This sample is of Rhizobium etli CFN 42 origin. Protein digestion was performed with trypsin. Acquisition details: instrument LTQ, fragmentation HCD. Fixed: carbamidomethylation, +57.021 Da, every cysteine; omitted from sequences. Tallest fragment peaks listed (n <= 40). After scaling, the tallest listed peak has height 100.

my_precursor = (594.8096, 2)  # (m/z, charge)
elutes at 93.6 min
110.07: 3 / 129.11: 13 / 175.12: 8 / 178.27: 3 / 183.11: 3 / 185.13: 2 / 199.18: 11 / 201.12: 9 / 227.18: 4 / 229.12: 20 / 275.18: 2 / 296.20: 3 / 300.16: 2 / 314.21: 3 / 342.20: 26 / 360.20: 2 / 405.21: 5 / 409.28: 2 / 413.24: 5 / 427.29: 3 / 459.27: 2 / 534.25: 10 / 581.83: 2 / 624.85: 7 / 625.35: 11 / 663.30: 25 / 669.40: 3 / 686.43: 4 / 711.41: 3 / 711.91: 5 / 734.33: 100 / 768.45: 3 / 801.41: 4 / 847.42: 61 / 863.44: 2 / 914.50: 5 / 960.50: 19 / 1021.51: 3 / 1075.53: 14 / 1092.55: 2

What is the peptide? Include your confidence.
LDIIAEETER [almost certain]

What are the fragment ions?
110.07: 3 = unassigned / 129.11: 13 = unassigned / 175.12: 8 = y1+ / 178.27: 3 = unassigned / 183.11: 3 = unassigned / 185.13: 2 = internal IA / 199.18: 11 = internal II-CO / 201.12: 9 = a2+ / 227.18: 4 = internal II / 229.12: 20 = b2+ / 275.18: 2 = unassigned / 296.20: 3 = unassigned / 300.16: 2 = unassigned / 314.21: 3 = a3+ / 342.20: 26 = b3+ / 360.20: 2 = unassigned / 405.21: 5 = y3+ / 409.28: 2 = unassigned / 413.24: 5 = internal DIIA / 427.29: 3 = unassigned / 459.27: 2 = unassigned / 534.25: 10 = y4+ / 581.83: 2 = unassigned / 624.85: 7 = unassigned / 625.35: 11 = unassigned / 663.30: 25 = y5+ / 669.40: 3 = unassigned / 686.43: 4 = unassigned / 711.41: 3 = unassigned / 711.91: 5 = unassigned / 734.33: 100 = y6+ / 768.45: 3 = unassigned / 801.41: 4 = unassigned / 847.42: 61 = y7+ / 863.44: 2 = unassigned / 914.50: 5 = unassigned / 960.50: 19 = y8+ / 1021.51: 3 = unassigned / 1075.53: 14 = y9+ / 1092.55: 2 = unassigned